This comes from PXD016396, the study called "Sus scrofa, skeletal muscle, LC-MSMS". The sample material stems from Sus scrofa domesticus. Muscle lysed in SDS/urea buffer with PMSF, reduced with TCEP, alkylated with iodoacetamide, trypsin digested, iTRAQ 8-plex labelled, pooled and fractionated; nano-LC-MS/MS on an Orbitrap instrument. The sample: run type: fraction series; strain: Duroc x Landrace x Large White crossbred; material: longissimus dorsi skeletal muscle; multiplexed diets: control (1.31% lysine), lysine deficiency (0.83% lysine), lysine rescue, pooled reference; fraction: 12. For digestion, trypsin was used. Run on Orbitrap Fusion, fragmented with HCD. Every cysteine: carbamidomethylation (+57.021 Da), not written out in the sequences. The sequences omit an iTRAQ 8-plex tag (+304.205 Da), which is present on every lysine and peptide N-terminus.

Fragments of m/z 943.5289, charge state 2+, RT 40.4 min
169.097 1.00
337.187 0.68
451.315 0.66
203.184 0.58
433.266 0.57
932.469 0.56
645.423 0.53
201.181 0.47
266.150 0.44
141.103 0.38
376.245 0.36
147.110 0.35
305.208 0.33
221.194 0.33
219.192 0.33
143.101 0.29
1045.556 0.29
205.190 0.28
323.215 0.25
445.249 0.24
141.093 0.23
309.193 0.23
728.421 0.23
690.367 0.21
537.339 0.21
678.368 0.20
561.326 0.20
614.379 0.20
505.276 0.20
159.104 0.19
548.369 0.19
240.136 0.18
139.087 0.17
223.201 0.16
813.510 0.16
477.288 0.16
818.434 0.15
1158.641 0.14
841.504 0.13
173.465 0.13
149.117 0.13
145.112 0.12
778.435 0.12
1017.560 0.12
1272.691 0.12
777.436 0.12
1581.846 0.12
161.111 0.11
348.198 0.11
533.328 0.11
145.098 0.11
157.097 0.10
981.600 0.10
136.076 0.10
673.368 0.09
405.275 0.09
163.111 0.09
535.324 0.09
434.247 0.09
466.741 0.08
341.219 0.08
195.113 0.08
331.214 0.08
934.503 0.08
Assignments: y1 = 451.315, y2 = 614.379, y3 = 728.421, y4 = 841.504, b1 = 433.266, b2 = 561.326, b3 = 690.367, b4 = 818.434, b5 = 932.469, b6 = 1045.556, b7 = 1158.641, b8 = 1272.691, a1 = 405.275, a2 = 533.328, a6 = 1017.560, int. NII = 341.219, immonium Y = 136.076
Suggested sequence: QQEQNIINYK - 0.99
Calculated monoisotopic mass: 1885.0519 Da | Precursor error: -4.6 ppm | Intensity explained: 26% | Order not fixed by the main ion series: none